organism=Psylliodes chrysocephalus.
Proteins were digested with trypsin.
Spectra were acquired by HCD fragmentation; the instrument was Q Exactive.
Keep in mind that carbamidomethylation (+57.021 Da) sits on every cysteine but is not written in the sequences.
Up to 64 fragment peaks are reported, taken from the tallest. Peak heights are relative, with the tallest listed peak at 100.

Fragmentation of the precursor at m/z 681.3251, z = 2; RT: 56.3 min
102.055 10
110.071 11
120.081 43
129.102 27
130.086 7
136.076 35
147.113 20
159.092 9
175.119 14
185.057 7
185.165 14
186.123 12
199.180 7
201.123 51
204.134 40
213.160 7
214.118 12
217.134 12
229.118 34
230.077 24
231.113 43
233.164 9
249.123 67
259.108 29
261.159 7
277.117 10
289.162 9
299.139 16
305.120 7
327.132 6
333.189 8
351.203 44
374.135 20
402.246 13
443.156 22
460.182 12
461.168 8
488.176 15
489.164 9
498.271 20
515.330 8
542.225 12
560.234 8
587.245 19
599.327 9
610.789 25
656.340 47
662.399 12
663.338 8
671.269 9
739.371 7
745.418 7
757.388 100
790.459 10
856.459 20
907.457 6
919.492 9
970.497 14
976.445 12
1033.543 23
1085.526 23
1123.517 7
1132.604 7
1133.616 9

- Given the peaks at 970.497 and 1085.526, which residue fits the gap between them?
  Between the peaks lies a gap of 115.029, matching aspartate (D), for which the residue mass is 115.027.

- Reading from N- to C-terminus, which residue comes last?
  K = lysine.

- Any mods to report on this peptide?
  No, none to report.

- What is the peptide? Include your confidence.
  1. EFDNVTGTFFGK [0.99]

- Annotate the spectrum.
  102.055	a1
120.081	immonium F
129.102	y1-H2O
130.086	y1-NH3
147.113	y1
186.123	y2-H2O
201.123	int. VT
204.134	y2
214.118	int. NV
230.077	int. DN
249.123	a2
259.108	b2-H2O
277.117	b2
351.203	y3
374.135	b3-H2O
488.176	b4-H2O
489.164	b4-NH3
498.271	y4
587.245	b5-H2O
656.340	y6
739.371	y7-H2O
757.388	y7
856.459	y8
970.497	y9
1085.526	y10

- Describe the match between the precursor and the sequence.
  Calc. m/z 681.3222, error +4.2 ppm.

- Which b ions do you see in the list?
  b2.

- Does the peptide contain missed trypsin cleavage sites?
  Count: 0.

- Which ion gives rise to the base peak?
  The peak at m/z 757.388 is assigned to y7, which represents the last 7 residues (TGTFFGK), charge 1+.